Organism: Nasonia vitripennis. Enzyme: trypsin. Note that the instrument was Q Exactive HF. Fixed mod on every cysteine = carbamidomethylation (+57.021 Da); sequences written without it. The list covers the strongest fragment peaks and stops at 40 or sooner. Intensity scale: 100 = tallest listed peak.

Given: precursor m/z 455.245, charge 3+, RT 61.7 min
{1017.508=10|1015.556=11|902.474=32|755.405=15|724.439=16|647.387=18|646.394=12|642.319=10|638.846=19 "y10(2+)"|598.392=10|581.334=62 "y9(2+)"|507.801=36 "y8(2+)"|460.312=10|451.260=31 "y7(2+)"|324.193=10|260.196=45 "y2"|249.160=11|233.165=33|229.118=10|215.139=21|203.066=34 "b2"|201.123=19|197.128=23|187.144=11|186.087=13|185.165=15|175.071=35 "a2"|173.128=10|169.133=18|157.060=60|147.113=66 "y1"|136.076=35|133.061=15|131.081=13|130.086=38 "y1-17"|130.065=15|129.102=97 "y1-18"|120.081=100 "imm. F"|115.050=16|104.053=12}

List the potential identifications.
SDFINRIEELK
Confidence: 0.99

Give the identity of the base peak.
That peak, m/z 120.081, is imm. F: the immonium ion of phenylalanine.

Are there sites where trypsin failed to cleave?
1 in total, after R6.

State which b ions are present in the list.
b2.